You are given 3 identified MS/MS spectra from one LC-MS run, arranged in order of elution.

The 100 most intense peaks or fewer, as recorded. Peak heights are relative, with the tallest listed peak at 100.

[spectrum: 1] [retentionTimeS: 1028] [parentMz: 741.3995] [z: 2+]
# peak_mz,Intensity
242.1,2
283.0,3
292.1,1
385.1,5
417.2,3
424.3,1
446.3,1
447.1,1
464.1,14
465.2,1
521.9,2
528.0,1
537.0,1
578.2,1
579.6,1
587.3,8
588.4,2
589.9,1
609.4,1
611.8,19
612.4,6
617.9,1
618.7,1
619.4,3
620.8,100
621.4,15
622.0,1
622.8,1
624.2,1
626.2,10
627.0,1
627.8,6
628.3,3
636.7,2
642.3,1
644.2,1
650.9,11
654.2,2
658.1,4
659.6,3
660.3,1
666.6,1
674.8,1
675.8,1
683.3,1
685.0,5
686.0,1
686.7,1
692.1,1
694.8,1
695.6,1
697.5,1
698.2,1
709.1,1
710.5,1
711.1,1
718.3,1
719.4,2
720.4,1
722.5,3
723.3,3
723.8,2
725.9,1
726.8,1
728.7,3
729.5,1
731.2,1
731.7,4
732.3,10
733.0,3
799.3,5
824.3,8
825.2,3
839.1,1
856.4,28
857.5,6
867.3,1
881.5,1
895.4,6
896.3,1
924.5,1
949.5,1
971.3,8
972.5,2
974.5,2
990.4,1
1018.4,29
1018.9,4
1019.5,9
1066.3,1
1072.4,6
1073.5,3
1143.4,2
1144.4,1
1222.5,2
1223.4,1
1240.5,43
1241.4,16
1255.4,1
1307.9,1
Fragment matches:
- b2, 242.1
- y3, 417.2
- y5, 587.3
- y5 iso1, 588.4
- y12-H2O++, 611.8
- y12++, 620.8
- b6, 626.2
- y13++, 685.0
- p-H2O++, 732.3
- y7, 799.3
- y8, 856.4
- y8 iso1, 857.5
- b9, 895.4
- b9 iso1, 896.3
- y9, 971.3
- y9 iso1, 972.5
- y10, 1072.4
- y10 iso1, 1073.5
- y11, 1143.4
- y11 iso1, 1144.4
- y12, 1240.5
- y12 iso1, 1241.4
Suggested sequence: LKPATDGPDAVIER (99%)
Elemental formula: C64H108N18O22
Mass error: -2.8 ppm
Share of listed intensity explained: 58%
Bond coverage: 9 of 13
Protein's organism: Halobacterium salinarum
Measured neutral mass: 1480.784 Da
Termini: one end was not made by the enzyme

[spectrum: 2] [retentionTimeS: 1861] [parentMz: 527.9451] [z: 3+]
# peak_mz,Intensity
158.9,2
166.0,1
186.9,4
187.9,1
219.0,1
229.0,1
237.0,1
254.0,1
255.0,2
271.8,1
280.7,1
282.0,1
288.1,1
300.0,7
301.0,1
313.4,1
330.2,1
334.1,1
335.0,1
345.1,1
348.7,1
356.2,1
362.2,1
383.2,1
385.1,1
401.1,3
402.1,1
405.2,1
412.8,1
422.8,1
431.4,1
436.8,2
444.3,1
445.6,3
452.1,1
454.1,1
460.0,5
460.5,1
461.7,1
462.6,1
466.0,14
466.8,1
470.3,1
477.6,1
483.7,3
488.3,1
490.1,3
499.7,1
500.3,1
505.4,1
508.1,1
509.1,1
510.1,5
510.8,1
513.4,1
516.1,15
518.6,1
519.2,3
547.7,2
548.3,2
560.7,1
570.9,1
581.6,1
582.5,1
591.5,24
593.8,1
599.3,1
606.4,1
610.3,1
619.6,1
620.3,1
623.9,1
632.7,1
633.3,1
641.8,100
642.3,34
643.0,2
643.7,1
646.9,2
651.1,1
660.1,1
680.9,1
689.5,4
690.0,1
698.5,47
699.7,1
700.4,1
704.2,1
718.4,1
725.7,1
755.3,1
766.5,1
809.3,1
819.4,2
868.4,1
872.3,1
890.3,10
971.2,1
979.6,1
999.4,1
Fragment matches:
- b2, 186.9
- b3, 300.0
- b4, 401.1
- b4 iso1, 402.1
- y13+++, 466.0
- y9++, 490.1
- y10++, 547.7
- y11++, 591.5
- y12++, 641.8
- y13-H2O++, 689.5
- y13++, 698.5
Suggested sequence: DAITSDGLLDHVVAR (90%)
Elemental formula: C67H112N20O24
Mass error: -1.5 ppm
Share of listed intensity explained: 60%
Bond coverage: 5 of 14
Protein's organism: Halobacterium salinarum
Measured neutral mass: 1580.813 Da
Termini: one end was not made by the enzyme

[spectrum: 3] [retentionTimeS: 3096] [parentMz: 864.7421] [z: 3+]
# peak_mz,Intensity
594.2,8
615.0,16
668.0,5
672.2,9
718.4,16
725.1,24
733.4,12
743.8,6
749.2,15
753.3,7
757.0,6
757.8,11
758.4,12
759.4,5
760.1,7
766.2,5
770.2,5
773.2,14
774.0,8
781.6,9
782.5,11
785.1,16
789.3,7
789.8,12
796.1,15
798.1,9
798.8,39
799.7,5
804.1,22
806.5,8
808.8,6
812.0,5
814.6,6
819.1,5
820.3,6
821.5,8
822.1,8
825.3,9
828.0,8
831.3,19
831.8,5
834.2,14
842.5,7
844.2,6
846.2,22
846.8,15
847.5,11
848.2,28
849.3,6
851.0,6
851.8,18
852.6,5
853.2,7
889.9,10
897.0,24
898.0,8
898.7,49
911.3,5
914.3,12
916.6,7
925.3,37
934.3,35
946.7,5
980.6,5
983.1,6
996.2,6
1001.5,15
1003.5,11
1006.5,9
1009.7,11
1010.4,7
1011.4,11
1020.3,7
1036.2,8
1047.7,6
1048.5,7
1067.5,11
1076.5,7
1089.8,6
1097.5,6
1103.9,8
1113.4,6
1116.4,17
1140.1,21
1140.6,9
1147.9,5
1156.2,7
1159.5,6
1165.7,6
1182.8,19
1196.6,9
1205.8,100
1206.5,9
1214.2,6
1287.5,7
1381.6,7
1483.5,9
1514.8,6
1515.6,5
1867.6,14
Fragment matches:
- b6, 615.0
- b7, 672.2
- y5, 725.1
- b15++, 749.2
- b8, 785.1
- b16-H2O++, 789.8
- y6, 796.1
- b16++, 798.8
- b17++, 848.2
- b18-H2O++, 889.9
- y7, 897.0
- y7 iso1, 898.0
- b18++, 898.7
- b9, 914.3
- b19-H2O++, 925.3
- b19++, 934.3
- y8, 996.2
- b22++, 1140.6
- b23++, 1205.8
- b19, 1867.6
Suggested sequence: DIVDTAGIENPTGVDVVTAPEWMY (90%)
Elemental formula: C115H174N26O40S
Mass error: -2.2 ppm
Share of listed intensity explained: 40%
Bond coverage: 11 of 23
Protein's organism: Halobacterium salinarum
Measured neutral mass: 2591.204 Da
Termini: one end was not made by the enzyme

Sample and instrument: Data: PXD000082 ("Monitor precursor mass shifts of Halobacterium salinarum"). Organisms in this study: Halobacterium salinarum and Homo sapiens. The study monitors systematic precursor mass shifts in high-resolution LC-MS/MS proteomics data, using tryptic digests of Halobacterium salinarum NRC-1 lysates, including a gas vesicle-depleted lysate, and human lung adenocarcinoma cell line lysates. This run is a gas vesicle-depleted lysate of H. salinarum NRC-1. Cells lysed; gas vesicles removed by flotation and ultracentrifugation (GV-depleted lysate); proteins trypsin-digested, C18 spin-column cleanup; LC-MS/MS on LTQ-Orbitrap XL, SEQUEST search. Experimental condition: strain: NRC-1; material: gas vesicle-depleted cell lysate; medium: complex Halobacterium medium with trace metals (CM+). Proteins were proteolysed with trypsin. These are CID spectra. Fragment m/z values are accurate only to about 0.5.